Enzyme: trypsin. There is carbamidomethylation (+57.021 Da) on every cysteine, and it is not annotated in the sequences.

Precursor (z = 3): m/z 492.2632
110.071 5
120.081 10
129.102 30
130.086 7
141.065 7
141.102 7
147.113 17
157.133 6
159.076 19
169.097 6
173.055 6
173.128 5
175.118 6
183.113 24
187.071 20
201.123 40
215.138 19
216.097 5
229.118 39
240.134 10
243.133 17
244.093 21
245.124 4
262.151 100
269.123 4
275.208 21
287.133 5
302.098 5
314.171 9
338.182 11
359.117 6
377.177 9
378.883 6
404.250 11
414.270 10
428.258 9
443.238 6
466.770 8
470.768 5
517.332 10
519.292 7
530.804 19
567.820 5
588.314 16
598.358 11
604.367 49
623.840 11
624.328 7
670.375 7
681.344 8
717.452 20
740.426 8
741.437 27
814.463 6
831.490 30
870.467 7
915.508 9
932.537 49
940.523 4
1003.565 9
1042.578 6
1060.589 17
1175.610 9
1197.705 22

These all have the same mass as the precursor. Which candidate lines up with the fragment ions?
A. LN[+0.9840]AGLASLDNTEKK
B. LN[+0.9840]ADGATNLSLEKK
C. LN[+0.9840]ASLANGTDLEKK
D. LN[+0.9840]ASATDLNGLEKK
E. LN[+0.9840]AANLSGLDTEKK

B
Matched fragment ions of the b and y series: 8 for A, 17 for B, 9 for C, 9 for D and 8 for E.

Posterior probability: 0.99
Explained peaks:
* 129.102 = y1-H2O
* 130.086 = y1-NH3
* 147.113 = y1
* 159.076 = N[+0.9840]A-CO internal
* 173.055 = DG internal
* 187.071 = N[+0.9840]A internal
* 201.123 = a2
* 215.138 = LE-CO internal
* 216.097 = TN internal
* 229.118 = b2
* 243.133 = LE internal
* 244.093 = ADG internal
* 269.123 = ATN-H2O internal
* 275.208 = y2
* 287.133 = ATN internal
* 302.098 = N[+0.9840]AD internal
* 359.117 = N[+0.9840]ADG internal
* 404.250 = y3
* 466.770 = y8²⁺
* 517.332 = y4
* 530.804 = y10²⁺
* 588.314 = y11²⁺
* 604.367 = y5
* 623.840 = y12²⁺
* 681.344 = y13²⁺
* 717.452 = y6
* 814.463 = y7-NH3
* 831.490 = y7
* 915.508 = y8-NH3
* 932.537 = y8
* 1003.565 = y9
* 1042.578 = y10-H2O
* 1060.589 = y10
* 1175.610 = y11